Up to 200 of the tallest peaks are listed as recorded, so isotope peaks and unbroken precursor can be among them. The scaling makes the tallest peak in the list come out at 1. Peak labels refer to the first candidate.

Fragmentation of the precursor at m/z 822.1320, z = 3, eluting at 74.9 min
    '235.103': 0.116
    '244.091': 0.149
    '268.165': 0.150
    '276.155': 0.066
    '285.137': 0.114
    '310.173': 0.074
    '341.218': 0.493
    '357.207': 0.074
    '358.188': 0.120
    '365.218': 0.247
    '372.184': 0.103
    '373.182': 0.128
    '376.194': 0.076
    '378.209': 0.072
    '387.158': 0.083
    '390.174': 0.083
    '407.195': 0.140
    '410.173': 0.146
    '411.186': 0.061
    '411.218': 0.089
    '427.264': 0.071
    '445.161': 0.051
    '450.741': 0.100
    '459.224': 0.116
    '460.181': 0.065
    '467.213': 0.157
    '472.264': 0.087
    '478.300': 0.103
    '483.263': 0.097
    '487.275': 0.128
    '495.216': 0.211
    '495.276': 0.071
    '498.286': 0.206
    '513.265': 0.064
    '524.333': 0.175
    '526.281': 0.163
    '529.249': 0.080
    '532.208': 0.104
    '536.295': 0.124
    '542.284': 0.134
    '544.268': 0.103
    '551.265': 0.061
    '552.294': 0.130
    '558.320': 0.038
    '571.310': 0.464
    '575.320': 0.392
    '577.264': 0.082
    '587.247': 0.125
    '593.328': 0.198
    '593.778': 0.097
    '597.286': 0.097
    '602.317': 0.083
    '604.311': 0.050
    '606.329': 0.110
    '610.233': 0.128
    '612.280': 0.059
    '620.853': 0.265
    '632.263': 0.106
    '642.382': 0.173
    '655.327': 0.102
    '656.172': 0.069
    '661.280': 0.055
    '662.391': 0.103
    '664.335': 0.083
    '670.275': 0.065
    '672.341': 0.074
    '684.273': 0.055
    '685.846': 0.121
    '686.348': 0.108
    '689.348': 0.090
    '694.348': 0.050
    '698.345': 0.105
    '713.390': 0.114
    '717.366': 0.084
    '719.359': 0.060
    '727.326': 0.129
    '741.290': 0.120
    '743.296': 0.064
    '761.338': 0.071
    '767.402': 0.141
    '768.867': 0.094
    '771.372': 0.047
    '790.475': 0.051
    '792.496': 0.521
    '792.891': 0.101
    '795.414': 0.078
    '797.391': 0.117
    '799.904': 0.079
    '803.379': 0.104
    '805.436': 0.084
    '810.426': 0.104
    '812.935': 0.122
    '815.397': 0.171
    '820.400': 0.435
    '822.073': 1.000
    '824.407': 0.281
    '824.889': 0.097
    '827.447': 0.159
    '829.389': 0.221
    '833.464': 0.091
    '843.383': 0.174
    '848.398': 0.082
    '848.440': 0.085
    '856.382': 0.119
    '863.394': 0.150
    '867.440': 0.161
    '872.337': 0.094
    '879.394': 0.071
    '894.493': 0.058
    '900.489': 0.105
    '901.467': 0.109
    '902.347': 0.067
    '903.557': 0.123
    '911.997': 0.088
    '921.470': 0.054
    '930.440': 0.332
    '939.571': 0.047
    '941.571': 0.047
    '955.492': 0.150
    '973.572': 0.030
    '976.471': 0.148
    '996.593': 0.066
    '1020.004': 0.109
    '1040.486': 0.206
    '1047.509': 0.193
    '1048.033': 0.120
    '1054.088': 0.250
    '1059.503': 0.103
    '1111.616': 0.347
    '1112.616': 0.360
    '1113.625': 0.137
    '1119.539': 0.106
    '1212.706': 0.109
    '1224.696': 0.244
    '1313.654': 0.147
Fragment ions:
341.218  y3+ +PPK
792.496  y8+
939.571  y9+ +F
1111.616  y11+ +GD
1224.696  y12+ +L
662.391  y13++ +V
900.489  b8+
450.741  b8++
571.310  b10++ +LQ
620.853  b11++ +V
498.286  b9-H2O++
1054.088  b20-NH3++
268.165  int PGL
1112.616  y11+ M+1
1113.625  y11+ M+2
Possible sequences:
1) LRDDLVTSLQVLGDFPGLLAPPK, probability 90%
Formula: C113H186N28O33; Precursor error: +0.2 ppm; Intensity explained: 21%

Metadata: The specimen is from Arabidopsis thaliana. Sample conditions: extract: IgG bead affinity purification, in-gel tryptic digest. Digestion was done with trypsin. Instrument | maXis.